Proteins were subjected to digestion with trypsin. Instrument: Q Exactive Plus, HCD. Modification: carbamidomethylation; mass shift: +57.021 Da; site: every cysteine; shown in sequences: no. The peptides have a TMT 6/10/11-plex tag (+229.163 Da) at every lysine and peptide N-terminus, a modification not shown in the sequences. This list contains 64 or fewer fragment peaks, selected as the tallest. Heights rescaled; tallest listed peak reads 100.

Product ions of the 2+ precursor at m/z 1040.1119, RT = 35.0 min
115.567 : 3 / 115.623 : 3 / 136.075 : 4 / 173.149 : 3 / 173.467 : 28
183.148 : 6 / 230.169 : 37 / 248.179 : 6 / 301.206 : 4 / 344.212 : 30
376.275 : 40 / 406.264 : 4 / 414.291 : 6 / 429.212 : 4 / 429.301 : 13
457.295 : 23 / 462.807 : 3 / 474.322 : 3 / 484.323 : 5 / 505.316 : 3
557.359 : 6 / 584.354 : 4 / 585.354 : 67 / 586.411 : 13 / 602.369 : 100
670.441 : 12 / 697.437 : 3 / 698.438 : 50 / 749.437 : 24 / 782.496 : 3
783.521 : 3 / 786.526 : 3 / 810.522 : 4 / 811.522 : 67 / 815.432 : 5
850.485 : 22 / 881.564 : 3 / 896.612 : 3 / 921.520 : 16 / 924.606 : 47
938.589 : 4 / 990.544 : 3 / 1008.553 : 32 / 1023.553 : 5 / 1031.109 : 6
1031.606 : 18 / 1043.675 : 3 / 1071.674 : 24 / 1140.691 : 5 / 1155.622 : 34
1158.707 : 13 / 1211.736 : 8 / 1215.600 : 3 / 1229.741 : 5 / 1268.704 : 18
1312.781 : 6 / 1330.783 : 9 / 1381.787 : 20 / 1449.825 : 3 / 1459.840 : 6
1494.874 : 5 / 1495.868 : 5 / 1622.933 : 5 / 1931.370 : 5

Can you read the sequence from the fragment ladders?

The precursor ion at m/z 1040.1119 carries charge 2+, so its neutral mass is 2078.209 Da.

Take water plus a proton (19.018) as the start and read the y series from the C-terminus:
y1 376.275: +357.257 = K(+229.16)
y2 505.316: +129.041 = E
y3 602.369: +97.053 = P
y4 749.437: +147.068 = F
y5 850.485: +101.048 = T
y6 921.520: +71.035 = A
y7 1008.553: +87.033 = S
y8 1155.622: +147.069 = F
y9 1268.704: +113.082 = L/I
y10 1381.787: +113.083 = L/I
y11 1494.874: +113.087 = L/I
y12 1622.933: +128.059 = Q
MH+ minus the last y ion: 456.28 = a gap (could be A + R, or L/I + N, or Q + V, after taking off the terminal +229.16, in either order)

Take a proton (1.007) as the start and read the b series from the N-terminus:
b1 344.212: +343.205 = N with the terminal +229.16
b2 457.295: +113.083 = L/I
b3 585.354: +128.059 = Q
b4 698.438: +113.084 = L/I
b5 811.522: +113.084 = L/I
b6 924.606: +113.084 = L/I
b7 1071.674: +147.068 = F
b8 1158.707: +87.033 = S
b9 1229.741: +71.034 = A
b10 1330.783: +101.042 = T

The match is NIQILLFSATFPEK (calculated mass 2078.218 Da). These steps cannot tell L from I.

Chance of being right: 0.99
Annotation: y1 at 376.275; y2 at 505.316; y3 at 602.369; y4 at 749.437; y5 at 850.485; y6 at 921.520; y7 at 1008.553; y8 at 1155.622; y9 at 1268.704; y10 at 1381.787; y11 at 1494.874; y12 at 1622.933; b1 at 344.212; b2 at 457.295; b3 at 585.354; b4 at 698.438; b5 at 811.522; b6 at 924.606; b7 at 1071.674; b8 at 1158.707; b9 at 1229.741; b10 at 1330.783; y3-H2O at 584.354; y7-H2O at 990.544; b8-H2O at 1140.691; b9-H2O at 1211.736; b10-H2O at 1312.781; b11-H2O at 1459.840; a2 at 429.301; a3 at 557.359; a4 at 670.441; a6 at 896.612; a7 at 1043.675; prec-H2O^2 at 1031.109; prec-NH3^2 at 1031.606; cleaved tag at 230.169; y11+i at 1495.868